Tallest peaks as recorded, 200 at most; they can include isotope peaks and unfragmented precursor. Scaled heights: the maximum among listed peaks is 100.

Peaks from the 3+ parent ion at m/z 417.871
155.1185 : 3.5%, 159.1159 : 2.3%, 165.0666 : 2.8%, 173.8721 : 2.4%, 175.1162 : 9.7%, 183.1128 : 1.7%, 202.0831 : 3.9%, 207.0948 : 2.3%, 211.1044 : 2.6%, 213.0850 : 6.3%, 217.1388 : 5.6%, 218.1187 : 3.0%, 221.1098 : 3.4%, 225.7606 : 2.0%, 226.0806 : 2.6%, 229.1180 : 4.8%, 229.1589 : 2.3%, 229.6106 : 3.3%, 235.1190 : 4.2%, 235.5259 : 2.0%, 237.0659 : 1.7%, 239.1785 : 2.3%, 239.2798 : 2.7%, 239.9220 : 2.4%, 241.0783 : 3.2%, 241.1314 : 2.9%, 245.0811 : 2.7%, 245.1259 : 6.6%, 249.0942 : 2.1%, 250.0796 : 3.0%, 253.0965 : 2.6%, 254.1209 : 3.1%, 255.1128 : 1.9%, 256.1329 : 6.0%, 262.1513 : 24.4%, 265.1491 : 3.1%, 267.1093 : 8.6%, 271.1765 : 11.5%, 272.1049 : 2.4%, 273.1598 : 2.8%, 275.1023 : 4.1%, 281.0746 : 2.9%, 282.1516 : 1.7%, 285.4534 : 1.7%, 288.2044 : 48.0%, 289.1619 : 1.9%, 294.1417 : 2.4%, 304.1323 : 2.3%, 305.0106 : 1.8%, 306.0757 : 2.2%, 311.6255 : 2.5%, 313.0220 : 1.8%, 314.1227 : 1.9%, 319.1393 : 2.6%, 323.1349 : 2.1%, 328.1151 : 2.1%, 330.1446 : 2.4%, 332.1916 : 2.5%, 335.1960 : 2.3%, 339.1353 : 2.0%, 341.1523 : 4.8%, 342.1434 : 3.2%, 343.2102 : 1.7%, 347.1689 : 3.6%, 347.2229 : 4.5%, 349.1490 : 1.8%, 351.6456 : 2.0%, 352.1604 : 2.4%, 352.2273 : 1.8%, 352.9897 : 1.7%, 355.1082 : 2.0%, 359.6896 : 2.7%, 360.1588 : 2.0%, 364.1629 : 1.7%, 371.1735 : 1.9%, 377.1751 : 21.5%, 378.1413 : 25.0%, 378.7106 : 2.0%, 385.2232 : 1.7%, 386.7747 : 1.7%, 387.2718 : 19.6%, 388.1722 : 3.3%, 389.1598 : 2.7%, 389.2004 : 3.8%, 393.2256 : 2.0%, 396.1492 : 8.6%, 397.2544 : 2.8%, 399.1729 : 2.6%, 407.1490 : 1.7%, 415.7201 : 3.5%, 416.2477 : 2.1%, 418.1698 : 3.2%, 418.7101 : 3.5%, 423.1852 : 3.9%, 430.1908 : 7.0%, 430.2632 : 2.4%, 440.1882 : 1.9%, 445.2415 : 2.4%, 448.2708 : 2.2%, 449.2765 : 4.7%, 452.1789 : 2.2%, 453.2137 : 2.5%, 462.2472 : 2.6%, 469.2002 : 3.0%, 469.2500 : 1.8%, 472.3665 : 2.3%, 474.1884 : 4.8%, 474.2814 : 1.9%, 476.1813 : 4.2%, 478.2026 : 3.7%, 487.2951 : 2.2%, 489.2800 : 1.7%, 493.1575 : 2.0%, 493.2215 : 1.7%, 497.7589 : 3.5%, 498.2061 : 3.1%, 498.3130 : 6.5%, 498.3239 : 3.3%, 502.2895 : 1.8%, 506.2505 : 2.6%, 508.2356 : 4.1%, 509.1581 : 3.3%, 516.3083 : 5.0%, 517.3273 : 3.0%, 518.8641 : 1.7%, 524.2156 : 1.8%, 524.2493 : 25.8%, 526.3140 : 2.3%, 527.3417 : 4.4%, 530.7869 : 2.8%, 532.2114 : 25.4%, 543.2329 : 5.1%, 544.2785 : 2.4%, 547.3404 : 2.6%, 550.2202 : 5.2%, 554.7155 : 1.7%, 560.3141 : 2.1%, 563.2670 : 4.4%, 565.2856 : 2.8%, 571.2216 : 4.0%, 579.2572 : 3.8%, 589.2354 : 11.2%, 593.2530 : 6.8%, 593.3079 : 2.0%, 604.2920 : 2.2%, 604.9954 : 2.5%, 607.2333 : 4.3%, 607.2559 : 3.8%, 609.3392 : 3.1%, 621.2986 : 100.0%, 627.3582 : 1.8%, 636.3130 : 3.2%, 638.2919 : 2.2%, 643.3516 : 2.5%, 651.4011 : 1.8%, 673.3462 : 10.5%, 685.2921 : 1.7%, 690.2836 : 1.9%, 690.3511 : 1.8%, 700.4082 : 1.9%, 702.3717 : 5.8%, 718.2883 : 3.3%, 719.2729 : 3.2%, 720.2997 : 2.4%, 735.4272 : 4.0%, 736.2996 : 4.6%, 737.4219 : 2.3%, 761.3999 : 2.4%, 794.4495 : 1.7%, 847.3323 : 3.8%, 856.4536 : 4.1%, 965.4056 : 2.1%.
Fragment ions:
m/z 175.1162: y1
m/z 241.0783: b2-18
m/z 271.1765: y2-17
m/z 288.2044: y2
m/z 304.1323: b6^2
m/z 364.1629: internal-EHP
m/z 378.1413: b3-18
m/z 387.2718: y3
m/z 396.1492: b3
m/z 498.3130: y4-18
m/z 516.3083: y4
m/z 532.2114: b5-18
m/z 550.2202: b5
m/z 589.2354: b6-18
m/z 607.2559: b6
m/z 702.3717: y6
m/z 718.2883: b7-18
m/z 736.2996: b7
m/z 847.3323: b8-18
m/z 856.4536: y8
Candidates, best first: {"EEHPGGEEVLR": 0.99}
Mods: none | Molecular formula: C52H82N16O20 | Share of listed intensity explained: 26% | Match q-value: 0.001 | Termini: one end was not made by the enzyme | Residues whose order the peaks leave open: E1-H3, P4-G5

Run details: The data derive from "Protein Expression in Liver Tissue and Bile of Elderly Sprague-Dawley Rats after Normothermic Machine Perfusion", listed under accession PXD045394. Sample species: Rattus norvegicus. Recorded for this sample: strain: Sprague-Dawley; material: liver tissue. The digesting enzyme was trypsin. The peptides were measured on impact II.